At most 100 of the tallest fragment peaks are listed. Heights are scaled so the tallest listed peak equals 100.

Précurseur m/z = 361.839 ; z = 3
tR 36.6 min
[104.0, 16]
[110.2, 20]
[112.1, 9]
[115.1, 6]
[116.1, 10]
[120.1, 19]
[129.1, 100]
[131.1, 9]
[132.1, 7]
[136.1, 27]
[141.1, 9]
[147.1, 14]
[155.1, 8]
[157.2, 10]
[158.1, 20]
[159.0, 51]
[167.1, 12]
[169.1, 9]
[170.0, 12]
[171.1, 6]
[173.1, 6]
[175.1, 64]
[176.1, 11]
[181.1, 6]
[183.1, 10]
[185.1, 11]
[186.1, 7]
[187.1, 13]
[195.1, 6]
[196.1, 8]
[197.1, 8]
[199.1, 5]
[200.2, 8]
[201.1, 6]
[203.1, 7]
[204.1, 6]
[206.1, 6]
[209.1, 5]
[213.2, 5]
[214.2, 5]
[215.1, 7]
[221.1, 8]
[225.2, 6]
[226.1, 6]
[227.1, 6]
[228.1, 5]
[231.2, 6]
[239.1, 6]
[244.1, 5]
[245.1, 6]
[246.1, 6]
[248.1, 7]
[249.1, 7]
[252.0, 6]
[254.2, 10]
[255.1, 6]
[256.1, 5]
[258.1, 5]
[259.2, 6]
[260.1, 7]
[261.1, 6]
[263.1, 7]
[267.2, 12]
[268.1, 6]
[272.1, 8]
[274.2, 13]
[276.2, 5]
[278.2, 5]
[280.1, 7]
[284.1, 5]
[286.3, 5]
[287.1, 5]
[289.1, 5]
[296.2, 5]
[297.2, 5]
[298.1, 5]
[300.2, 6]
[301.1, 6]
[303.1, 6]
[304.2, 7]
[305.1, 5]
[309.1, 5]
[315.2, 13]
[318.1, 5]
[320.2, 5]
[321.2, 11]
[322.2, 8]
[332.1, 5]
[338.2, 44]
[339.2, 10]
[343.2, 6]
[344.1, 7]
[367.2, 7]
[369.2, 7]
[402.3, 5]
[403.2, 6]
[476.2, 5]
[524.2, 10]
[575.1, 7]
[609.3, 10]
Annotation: 175.1 is y1 +R, 338.2 is y2 +Y, 524.2 is y3 +W, 260.1 is b2 +MK, 157.2 is y1-H2O, 158.1 is y1-NH3, 321.2 is y2-NH3, 104.0 is Imm-M, 136.1 is Imm-Y, 159.0 is Imm-W
ID: MKGENWYR - 90%
Bond coverage: 4 of 7
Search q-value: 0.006
Precursor neutral mass: 1082.495 Da
Order not fixed by the main ion series: M1-K2, G3-N5

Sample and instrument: The sample under study is from Escherichia coli. Recorded for this sample: material: cells. Proteins were digested with trypsin. The instrument in this experiment was Orbitrap Fusion Lumos. Low-resolution MS/MS; allow 0.5 m/z on fragment masses.